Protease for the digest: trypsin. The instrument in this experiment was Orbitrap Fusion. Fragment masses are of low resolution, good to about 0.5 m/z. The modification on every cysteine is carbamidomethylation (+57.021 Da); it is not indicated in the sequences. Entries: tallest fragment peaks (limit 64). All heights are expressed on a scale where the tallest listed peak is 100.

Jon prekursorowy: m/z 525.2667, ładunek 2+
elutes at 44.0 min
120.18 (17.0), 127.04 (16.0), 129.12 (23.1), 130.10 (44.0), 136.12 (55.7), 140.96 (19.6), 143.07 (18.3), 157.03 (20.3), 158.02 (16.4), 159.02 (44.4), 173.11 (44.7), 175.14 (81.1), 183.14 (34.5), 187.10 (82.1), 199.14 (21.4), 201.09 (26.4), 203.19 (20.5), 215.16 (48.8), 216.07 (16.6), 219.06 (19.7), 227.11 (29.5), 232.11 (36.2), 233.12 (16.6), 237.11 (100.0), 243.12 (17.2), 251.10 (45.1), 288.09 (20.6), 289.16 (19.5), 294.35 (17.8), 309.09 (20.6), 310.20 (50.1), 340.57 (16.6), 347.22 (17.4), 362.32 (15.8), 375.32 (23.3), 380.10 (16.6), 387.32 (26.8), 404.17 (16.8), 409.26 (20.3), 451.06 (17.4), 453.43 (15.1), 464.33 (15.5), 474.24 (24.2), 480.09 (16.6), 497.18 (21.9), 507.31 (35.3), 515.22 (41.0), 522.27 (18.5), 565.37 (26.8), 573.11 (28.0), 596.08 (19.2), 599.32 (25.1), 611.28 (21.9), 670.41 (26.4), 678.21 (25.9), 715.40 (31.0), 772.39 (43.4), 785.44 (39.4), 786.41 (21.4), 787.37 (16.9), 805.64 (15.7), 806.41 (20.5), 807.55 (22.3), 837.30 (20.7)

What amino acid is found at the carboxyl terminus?
R = arginine.

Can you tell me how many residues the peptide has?
Its length is 9 residues.

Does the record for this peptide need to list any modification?
No.

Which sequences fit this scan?
TYDAPDVLR
Confidence in the match: 99%

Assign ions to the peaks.
175.14: y1+, 288.09: y2+, 387.32: y3+, 599.32: y5+, 670.41: y6+, 785.44: y7+, 380.10: b3+, 237.11: a2+, 136.12: Y immonium, 786.41: y7+ M+1

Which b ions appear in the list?
b3.